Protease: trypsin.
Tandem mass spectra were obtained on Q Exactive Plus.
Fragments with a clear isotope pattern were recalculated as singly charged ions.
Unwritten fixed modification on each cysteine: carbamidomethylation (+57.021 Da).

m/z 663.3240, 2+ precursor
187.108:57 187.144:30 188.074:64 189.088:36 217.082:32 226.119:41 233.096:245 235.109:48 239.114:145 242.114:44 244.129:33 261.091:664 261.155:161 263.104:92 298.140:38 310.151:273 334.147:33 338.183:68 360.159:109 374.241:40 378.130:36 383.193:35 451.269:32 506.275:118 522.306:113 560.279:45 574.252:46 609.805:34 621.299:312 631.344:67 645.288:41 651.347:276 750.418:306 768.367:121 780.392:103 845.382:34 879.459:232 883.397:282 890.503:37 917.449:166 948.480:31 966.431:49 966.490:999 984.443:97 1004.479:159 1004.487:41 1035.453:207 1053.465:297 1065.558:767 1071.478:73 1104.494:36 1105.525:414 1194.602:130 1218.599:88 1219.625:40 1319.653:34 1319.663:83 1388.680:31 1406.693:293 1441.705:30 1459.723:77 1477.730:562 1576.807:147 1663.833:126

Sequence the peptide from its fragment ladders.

Precursor m/z 663.3240 at 2+ works out to 1324.633 Da neutral mass.

For the y series, read from the C-terminus and start from water plus a proton (19.018):
y2 338.183: +319.165 = a gap (could be R + Y, in either order)
y3 451.269: +113.086 = L/I
y4 522.306: +71.037 = A
y5 651.347: +129.041 = E
y6 750.418: +99.071 = V
y7 879.459: +129.041 = E
y8 966.490: +87.031 = S
y9 1065.558: +99.068 = V
y10 1194.602: +129.044 = E
Subtracting the last y ion from MH+: 131.04 = M

b ladder as read from the N-terminus, with a proton (1.007) as the base:
b2 261.091: +260.084 = a gap (could be E + M, in either order)
b3 360.159: +99.068 = V

Together the steps give MEVSEVEAL[319.165], with each open stretch written as its mass. L = Leu or Ile.

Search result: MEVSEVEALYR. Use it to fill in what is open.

YR weighs 319.164, for the gap of 319.165.
The peptide's calculated mass is 1324.633 Da.

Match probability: 0.99
What each peak is:
ion	m/z
y8	966.49
y9	1065.56
b2	261.09
y6	750.42
y5	651.35
a2	233.10
y7	879.46
y10	1194.60
y4	522.31
b3	360.16
y2	338.18
internal VS	187.11
internal SE-CO	189.09
internal SE	217.08
y3	451.27
y8-H2O	948.48